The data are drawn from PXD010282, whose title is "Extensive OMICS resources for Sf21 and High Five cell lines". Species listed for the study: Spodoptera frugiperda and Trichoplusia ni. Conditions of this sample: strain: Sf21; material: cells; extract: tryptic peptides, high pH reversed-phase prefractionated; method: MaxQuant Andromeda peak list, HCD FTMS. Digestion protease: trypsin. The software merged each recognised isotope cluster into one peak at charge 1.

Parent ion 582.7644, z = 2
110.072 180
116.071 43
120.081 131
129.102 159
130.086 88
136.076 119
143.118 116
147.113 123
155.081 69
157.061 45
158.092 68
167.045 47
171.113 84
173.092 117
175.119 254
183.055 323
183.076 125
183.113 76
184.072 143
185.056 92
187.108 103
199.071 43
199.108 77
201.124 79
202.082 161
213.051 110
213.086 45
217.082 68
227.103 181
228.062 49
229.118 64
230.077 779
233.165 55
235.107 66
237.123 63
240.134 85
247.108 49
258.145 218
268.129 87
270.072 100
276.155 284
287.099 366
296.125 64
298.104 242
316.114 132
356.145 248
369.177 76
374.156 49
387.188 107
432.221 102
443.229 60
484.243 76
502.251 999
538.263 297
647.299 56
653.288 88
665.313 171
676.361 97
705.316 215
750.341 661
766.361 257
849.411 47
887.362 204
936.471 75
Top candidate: EADVPDAYER
Estimated probability: 99%
Other candidates: none found
Mods: none
Chemical formula: C49H73N13O20
Precursor mass error: +4.1 ppm
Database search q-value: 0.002
Precursor neutral mass: 1163.514 Da
Residues the ladder does not order: E1-D3, A7-E9
Marked peaks: 175.119 (y1), 538.263 (y4), 653.288 (y5), 750.341 (y6), 849.411 (y7), 316.114 (b3), 158.092 (y1-NH3), 183.076 (b2-H2O), 298.104 (b3-H2O), 173.092 (a2), 136.076 (Imm-Y)